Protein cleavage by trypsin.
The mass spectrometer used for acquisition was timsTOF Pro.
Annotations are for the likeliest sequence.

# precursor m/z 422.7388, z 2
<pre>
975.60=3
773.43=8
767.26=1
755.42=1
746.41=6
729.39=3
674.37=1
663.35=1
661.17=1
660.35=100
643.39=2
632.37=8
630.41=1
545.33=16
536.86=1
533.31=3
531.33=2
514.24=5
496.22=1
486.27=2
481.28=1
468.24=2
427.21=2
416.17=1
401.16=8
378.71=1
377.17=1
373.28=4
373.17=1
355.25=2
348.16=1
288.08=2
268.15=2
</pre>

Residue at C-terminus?
Lysine, K.

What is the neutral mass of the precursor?
843.463 Da, found by subtracting 1.00728 from the m/z and multiplying the difference by 2.

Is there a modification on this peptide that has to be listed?
Negative.

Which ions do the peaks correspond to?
{"y3 +LLK": 373.28, "y5 +GD": 545.33, "y6 +D": 660.35, "y7 +I": 773.43, "y7-H2O": 755.42, "y7-NH3^2": 378.71}

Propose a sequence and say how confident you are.
AIDGDLLK (0.95)

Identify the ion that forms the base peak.
The signal at m/z 660.35 is annotated y6: the last 6 residues (DGDLLK), charge 1+.

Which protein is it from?
Fatty acid synthase subunit beta (PDIGIT_LOCUS13349, A0A9W4UNV6), residues 1361 to 1368.

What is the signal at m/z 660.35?
m/z 660.35 is due to y6, that is, the last 6 residues (DGDLLK), charge 1+.

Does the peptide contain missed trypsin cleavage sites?
It has none.